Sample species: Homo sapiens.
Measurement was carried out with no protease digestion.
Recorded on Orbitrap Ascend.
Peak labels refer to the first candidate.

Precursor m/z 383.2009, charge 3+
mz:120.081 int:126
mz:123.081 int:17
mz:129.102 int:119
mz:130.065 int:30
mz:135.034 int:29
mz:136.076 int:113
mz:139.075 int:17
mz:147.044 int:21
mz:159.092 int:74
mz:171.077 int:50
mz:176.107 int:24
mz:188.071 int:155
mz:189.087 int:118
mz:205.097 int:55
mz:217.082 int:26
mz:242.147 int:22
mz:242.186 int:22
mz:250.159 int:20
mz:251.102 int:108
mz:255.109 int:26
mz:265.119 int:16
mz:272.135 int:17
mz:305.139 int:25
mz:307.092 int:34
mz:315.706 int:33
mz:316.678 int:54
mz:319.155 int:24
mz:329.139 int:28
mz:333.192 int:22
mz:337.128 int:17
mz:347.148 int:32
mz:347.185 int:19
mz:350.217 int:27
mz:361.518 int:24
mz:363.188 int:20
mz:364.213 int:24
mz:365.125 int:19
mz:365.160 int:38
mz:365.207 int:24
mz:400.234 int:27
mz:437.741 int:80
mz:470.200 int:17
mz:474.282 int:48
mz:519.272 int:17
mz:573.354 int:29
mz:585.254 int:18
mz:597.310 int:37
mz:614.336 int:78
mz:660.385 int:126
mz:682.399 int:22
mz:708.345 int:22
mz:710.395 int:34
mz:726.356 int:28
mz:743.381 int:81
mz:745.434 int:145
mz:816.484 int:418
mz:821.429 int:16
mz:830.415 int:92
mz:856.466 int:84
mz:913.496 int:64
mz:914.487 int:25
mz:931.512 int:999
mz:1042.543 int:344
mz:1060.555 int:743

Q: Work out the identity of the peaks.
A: W immonium (159.09), a2 (189.09), y1 (205.10), b2 (217.08), internal DR (272.14), y6-NH3²⁺ (400.23), b4-H2O (470.20), y3 (474.28), y4 (573.35), y5 (660.39), y6 (816.48), b7 (830.42), y7-H2O (913.50), y7-NH3 (914.49), y7 (931.51), y8-H2O (1042.54), y8 (1060.56)

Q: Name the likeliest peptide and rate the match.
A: SEDRSVRIW
Assignment confidence: firm, 99%
Other contenders: none in contention

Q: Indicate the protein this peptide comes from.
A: tRNA (34-2'-O)-methyltransferase regulator WDR6 (WDR6, Q9NNW5), residues 228 to 236.

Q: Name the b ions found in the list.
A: b2 and b7.

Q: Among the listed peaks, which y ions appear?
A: y1, y3, y4, y5, y6, y7 and y8.

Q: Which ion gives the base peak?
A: At m/z 931.512 the ion is y7, which denotes the last 7 residues (DRSVRIW), charge 1+.